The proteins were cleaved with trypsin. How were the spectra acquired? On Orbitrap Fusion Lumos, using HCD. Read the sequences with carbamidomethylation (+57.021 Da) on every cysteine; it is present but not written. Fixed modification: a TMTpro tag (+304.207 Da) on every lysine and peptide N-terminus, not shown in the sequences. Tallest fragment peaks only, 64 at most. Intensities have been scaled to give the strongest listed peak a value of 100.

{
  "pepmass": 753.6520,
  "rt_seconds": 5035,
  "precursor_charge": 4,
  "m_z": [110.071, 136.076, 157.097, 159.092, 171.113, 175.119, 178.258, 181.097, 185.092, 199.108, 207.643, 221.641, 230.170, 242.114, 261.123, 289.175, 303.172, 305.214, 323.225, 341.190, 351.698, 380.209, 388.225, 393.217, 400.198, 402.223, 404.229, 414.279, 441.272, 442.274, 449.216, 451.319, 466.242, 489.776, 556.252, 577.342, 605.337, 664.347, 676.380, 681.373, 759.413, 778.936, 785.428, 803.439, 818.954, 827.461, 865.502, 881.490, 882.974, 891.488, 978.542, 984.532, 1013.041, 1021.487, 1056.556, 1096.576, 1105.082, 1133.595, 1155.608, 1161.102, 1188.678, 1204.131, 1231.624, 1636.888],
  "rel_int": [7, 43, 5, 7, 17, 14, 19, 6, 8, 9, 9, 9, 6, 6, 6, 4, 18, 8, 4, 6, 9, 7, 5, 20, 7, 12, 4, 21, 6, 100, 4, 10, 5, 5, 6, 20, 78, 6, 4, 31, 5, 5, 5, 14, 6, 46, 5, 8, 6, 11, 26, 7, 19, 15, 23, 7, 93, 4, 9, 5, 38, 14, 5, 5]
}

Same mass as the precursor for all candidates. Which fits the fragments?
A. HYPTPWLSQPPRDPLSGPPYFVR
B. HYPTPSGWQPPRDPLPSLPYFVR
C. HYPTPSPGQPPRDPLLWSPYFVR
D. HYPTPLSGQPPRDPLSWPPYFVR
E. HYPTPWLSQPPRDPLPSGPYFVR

Answer: B
Matching b and y ions: 15 for A, 23 for B, 15 for C, 14 for D and 15 for E.

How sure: 0.99
Fragment matches:
  110.071 imm(H)
  136.076 imm(Y)
  157.097 internal-PS-CO
  159.092 imm(W)
  171.113 internal-PT-CO
  175.119 y1
  181.097 internal-PT-H2O
  185.092 internal-PS
  199.108 internal-PT
  221.641 b1++
  242.114 internal-PSG
  261.123 internal-YP
  303.172 b2++
  305.214 tag ion
  341.190 y5++
  351.698 b3++
  393.217 b4-H2O++
  402.223 b4++
  404.229 y3-NH3
  414.279 a1
  442.274 b1
  466.242 internal-PPRD
  489.776 y8++
  556.252 internal-PSGWQ
  577.342 a2
  605.337 b2
  664.347 y5-NH3
  676.380 internal-PPRDPL
  681.373 y5
  778.936 y13++
  785.428 b4-H2O
  803.439 b4
  818.954 y14-NH3++
  827.461 y14++
  881.490 y7
  882.974 y15-NH3++
  891.488 y15++
  978.542 y8
  984.532 y16++
  1013.041 y17++
  1056.556 y18++
  1096.576 y19-NH3++
  1105.082 y19++
  1155.608 y20++
  1188.678 y10
  1204.131 y21++
  1636.888 y14-NH3